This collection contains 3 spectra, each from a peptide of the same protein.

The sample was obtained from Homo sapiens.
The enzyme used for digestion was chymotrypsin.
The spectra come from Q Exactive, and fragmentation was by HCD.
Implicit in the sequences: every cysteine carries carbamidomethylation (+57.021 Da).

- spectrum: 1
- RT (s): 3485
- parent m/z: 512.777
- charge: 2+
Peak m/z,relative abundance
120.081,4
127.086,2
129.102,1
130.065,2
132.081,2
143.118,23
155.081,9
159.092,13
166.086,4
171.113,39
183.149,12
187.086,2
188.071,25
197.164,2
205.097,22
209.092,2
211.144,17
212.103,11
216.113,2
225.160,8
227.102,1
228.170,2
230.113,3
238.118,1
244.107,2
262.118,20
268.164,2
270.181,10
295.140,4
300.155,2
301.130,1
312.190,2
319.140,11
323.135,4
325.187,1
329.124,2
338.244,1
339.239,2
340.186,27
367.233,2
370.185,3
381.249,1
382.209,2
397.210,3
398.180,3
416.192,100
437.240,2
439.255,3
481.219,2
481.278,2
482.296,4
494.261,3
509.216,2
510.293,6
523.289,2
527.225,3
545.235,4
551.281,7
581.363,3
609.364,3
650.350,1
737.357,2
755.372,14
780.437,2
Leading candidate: GLVPLEPGGW
ID confidence: 0.99
Interpreted peaks: 127.086: PG-CO internal, 143.118: a2, 155.081: PG internal, 159.092: imm. W, 171.113: b2, 183.149: PL-CO internal, 187.086: y1-H2O, 205.097: y1, 209.092: EP-H2O internal, 211.144: PL internal, 212.103: PGG internal, 227.102: EP internal, 244.107: y2-H2O, 262.118: y2, 270.181: b3, 301.130: y3-H2O, 319.140: y3, 339.239: a4, 340.186: PLE internal, 367.233: b4, 397.210: LEPG internal, 398.180: y4-H2O, 416.192: y4, 437.240: PLEP internal, 439.255: VPLE internal, 494.261: PLEPG internal, 527.225: y5-H2O, 545.235: y5, 551.281: PLEPGG internal, 581.363: a6, 609.364: b6, 737.357: y7-H2O, 755.372: y7

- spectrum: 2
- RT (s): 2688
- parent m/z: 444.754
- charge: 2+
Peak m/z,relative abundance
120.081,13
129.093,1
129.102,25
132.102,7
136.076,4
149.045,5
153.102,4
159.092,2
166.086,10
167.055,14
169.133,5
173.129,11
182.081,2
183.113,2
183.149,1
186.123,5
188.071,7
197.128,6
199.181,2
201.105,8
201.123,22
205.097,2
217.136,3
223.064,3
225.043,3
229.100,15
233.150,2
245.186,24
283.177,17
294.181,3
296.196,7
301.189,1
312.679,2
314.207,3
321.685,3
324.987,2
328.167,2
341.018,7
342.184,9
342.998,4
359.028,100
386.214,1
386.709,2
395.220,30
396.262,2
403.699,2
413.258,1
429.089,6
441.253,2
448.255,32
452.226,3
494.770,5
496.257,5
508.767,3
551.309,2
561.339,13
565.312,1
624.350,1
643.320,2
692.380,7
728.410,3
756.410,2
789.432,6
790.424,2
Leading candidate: VPMLPGKF
ID confidence: 0.99
Interpreted peaks: 120.081: imm. F, 166.086: y1, 169.133: a2, 197.128: b2, 283.177: PGK internal, 294.181: y2, 328.167: b3, 342.184: PML internal, 386.709: y7-NH3++, 395.220: y7++, 396.262: LPGK internal, 413.258: a4, 441.253: b4, 448.255: y4, 496.257: PMLPG internal, 561.339: y5, 624.350: PMLPGK internal, 692.380: y6, 789.432: y7

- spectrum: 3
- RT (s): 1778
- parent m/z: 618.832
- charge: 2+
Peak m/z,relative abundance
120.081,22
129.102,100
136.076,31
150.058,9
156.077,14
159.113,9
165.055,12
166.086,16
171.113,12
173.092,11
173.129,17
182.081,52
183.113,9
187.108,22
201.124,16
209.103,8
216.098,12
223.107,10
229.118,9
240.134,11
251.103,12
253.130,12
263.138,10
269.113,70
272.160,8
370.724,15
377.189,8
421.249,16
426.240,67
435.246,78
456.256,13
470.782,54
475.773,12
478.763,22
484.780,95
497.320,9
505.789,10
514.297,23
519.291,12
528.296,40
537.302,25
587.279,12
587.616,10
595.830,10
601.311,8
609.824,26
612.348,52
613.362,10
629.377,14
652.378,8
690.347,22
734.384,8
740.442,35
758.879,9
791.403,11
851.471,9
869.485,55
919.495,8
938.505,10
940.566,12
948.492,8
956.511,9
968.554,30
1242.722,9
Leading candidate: LGRGLDKEVSY
ID confidence: 0.99
Interpreted peaks: 136.076: imm. Y, 159.113: VS-CO internal, 171.113: b2, 182.081: y1, 187.108: VS internal, 201.124: LD-CO internal, 229.118: LD internal, 251.103: y2-H2O, 269.113: y2, 370.724: b7++, 426.240: b8-H2O++, 435.246: b8++, 475.773: b9-H2O++, 484.780: b9++, 497.320: b5, 519.291: b10-H2O++, 528.296: b10++, 609.824: precursor-H2O++, 612.348: b6, 740.442: b7, 851.471: b8-H2O, 869.485: b8, 968.554: b9

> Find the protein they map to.
Insulin receptor substrate 4 (IRS4, O14654).

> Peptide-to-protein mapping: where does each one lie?
GLVPLEPGGW (362-371), VPMLPGKF (829-836), LGRGLDKEVSY (837-847).

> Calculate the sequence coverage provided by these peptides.
29 of 1257 amino acid residues (2%).